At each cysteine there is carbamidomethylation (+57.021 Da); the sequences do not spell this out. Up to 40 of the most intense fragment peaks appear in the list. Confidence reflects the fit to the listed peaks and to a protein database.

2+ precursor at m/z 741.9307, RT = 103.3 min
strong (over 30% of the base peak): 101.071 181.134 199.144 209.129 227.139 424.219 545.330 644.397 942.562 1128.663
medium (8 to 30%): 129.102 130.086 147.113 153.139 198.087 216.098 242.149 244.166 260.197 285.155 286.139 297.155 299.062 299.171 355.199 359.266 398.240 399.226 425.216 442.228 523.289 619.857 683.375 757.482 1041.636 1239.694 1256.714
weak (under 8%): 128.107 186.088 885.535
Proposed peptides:
* [Acetyl]-ALQSVGQIVGEVLK	highly likely, 85%
* something else	less likely, 15%
Modified residues: acetylation on the N-terminus | Chemical formula: C66H115N17O21 | Explained intensity: 88% | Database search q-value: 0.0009 | From protein: 26S proteasome regulatory subunit 10B (PSMC6, P62333) | Protein positions: 49-62 | Measured neutral mass: 1481.847 Da
Fragment assignments: 101.071 is Q immonium, 129.102 is y1-H2O+, 130.086 is y1-NH3+, 147.113 is y1+, 186.088 is int. GQ, 198.087 is int. QS-H2O, 199.144 is a2+, 209.129 is b2-H2O+, 216.098 is int. QS, 227.139 is b2+, 242.149 is int. LQ, 260.197 is y2+, 285.155 is int. VGQ, 286.139 is int. VGE, 299.171 is int. GQI, 355.199 is b3+, 359.266 is y3+, 398.240 is int. VGQI, 399.226 is int. IVGE, 424.219 is b4-H2O+, 442.228 is b4+, 523.289 is b5-H2O+, 545.330 is y5+, 619.857 is y12-H2O++, 644.397 is y6+, 757.482 is y7+, 885.535 is y8+, 942.562 is y9+, 1041.636 is y10+, 1128.663 is y11+, 1239.694 is y12-NH3+, 1256.714 is y12+

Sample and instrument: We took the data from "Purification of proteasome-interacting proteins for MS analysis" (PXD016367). The sample material stems from Homo sapiens. The study screens for proteins that interact with the proteasome in human HCT116 cells. Cells with an endogenous PSMD6-EGFP-3xFLAG knock-in and untagged wild-type cells were formaldehyde cross-linked, and proteasome complexes were affinity-purified with anti-FLAG beads for LC-MS/MS, with wild type as the background control. Conditions of this sample: strain: HCT116; material: cells; genotype: PSMD6-EGFP-3xFLAG knock-in (homozygous); treatment: formaldehyde cross-linking 0.2%; extract: anti-FLAG pull-down, FLAG peptide elution. The proteins had been digested by trypsin. Spectra from Q Exactive, fragmentation method HCD.